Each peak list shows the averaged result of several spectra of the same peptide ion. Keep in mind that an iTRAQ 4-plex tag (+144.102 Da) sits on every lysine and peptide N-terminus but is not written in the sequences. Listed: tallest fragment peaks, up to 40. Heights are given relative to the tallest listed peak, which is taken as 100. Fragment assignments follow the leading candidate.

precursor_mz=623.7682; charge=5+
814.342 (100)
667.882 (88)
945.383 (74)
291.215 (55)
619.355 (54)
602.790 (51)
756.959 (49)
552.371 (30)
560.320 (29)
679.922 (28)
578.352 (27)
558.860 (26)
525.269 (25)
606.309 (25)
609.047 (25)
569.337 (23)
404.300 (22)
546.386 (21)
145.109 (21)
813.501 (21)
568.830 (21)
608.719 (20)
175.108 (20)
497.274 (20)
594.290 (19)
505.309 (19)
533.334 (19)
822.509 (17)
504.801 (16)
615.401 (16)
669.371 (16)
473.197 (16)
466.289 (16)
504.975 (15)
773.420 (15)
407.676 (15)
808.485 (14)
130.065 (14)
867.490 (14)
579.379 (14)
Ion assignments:
- y_3 +VKR, 546.386
- y_5 +FD, 808.485
- y_7^2+ +TV, 504.801
- y_8^2+ +Q, 568.830
- y_9^2+ +T, 619.355
- y_10^2+ +P, 667.882
- b_7^2+, 558.860
- b_8^2+ +L, 615.401
- b_9^2+ +E, 679.922
- b_12^2+ +ATL, 822.509
- y_8-NH3^2+, 560.320
- b_11-H2O^2+, 756.959
- b_12-H2O^2+, 813.501
- cleaved tag, 145.109
- y_7^2+ isotope, 505.309
- y_8^2+ isotope, 569.337
Best hit: KVGEAAKLEATLHPTQTVFDVKR
Match probability: 90%
Modified residues: only the fixed ones; Calculated mass: 3113.8048 Da; Backbone bonds with an ion: 10 of 22

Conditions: Sample species: Plasmodium falciparum. The method of fragmentation was HCD.